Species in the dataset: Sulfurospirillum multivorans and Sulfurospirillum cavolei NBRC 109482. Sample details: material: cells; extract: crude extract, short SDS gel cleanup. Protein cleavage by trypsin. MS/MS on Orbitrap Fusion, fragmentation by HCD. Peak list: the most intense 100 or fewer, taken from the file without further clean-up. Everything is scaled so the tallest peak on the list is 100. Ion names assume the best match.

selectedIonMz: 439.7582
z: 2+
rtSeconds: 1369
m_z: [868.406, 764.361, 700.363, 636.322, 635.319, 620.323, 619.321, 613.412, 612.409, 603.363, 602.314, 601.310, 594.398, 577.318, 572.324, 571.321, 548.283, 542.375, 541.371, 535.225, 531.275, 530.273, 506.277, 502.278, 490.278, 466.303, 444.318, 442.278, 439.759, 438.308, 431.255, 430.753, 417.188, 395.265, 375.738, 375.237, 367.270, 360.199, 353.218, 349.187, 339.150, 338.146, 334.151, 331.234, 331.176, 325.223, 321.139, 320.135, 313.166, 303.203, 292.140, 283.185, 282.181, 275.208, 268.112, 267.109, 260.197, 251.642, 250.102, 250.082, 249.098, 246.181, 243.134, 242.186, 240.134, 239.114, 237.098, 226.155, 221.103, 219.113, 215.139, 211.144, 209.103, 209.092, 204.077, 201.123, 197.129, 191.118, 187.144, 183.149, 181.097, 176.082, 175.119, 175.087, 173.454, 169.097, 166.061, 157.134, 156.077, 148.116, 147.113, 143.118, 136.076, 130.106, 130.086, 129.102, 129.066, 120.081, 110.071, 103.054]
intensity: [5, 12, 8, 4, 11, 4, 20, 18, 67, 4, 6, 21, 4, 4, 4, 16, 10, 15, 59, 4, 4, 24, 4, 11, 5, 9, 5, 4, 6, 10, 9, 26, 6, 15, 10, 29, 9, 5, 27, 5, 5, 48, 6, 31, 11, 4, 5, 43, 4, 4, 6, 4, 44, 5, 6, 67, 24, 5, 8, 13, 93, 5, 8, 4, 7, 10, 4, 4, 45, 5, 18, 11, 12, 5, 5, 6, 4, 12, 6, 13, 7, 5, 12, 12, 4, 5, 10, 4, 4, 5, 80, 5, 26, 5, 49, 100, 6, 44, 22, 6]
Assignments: 129.102 y1-H2O, 249.098 b2-H2O, 147.113 y1, 612.409 y6, 267.109 b2, 541.371 y5, 130.086 y1-NH3, 338.146 b3, 282.181 internal API, 320.135 b3-H2O, 331.234 y3, 375.237 y7 2+, 353.218 internal APIA, 430.753 precursor-H2O 2+, 530.273 b5-H2O, 260.197 y2, 110.071 imm H, 601.310 b6-H2O, 619.321 b6, 613.412 y6 13C, 542.375 y5 13C, 395.265 internal PIAL, 183.149 internal PI-CO, 209.103 internal HA, 211.144 internal PI, 239.114 a2, 548.283 b5, 375.738 y7 2+ 13C, 431.255 precursor-H2O 2+ 13C, 250.102 b2-H2O 13C, 439.759 precursor 2+, 268.112 b2 13C, 417.188 b4-H2O, 602.314 b6-H2O 13C, 130.106 y1-H2O 13C, 169.097 internal AP, 148.116 y1 13C, 339.150 b3 13C, 444.318 y4, 321.139 b3-H2O 13C, 620.323 b6 13C, 531.275 b5-H2O 13C, 242.186 y2-H2O, 283.185 internal API 13C
Peptide: EHAPIALK
Est. probability: 99%
Mods: none
Elemental formula: C40H67N11O11
Precursor error: -0.3 ppm
Matched intensity: 69%
Residues the ladder does not order: none